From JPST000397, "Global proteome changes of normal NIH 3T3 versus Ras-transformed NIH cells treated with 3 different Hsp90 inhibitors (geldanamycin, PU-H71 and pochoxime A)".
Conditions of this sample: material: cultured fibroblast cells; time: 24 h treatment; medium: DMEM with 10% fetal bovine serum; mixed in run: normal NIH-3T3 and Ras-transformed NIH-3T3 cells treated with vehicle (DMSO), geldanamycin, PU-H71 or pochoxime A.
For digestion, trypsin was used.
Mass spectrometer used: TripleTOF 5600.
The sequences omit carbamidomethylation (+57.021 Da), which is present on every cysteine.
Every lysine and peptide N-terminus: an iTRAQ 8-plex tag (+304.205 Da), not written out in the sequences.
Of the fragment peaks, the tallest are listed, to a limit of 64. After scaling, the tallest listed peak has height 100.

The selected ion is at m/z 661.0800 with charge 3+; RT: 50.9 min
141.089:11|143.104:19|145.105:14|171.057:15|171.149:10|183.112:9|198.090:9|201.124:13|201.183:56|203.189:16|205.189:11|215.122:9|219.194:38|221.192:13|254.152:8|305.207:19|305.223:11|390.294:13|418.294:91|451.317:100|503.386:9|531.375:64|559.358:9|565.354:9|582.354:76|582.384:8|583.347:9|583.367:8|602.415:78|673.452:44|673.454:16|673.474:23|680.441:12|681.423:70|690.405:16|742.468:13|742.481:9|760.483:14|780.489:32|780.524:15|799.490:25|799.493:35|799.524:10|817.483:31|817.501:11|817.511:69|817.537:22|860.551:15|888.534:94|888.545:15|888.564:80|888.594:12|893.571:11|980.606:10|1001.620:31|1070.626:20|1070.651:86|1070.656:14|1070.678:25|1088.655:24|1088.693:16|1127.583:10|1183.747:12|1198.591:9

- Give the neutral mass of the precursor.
  In daltons, 1980.218, from (m/z − 1.00728) × 3.

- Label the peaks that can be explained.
  451.317 -> y1 | 582.354 -> y2 | 681.423 -> y3 | 780.489 -> y4 | 893.571 -> y5 | 980.606 -> y6 | 690.405 -> y11²⁺ | 418.294 -> b1 | 531.375 -> b2 | 602.415 -> b3 | 673.454 -> b4 | 760.483 -> b5 | 817.511 -> b6 | 888.545 -> b7 | 1001.620 -> b8 | 1088.655 -> b9 | 742.481 -> b5-H2O | 799.493 -> b6-H2O | 1070.651 -> b9-H2O | 1183.747 -> b10-H2O | 390.294 -> a1 | 503.386 -> a2 | 860.551 -> a7 | 183.112 -> internal LS-H2O | 201.124 -> internal LS

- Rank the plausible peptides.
  1. ILAASGALSLVVMK | confident, 99%

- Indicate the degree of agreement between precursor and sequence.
  Error -4.3 ppm vs. calculated m/z 661.0828.

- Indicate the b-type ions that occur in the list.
  b1, b2, b3, b4, b5, b6, b7, b8 and b9.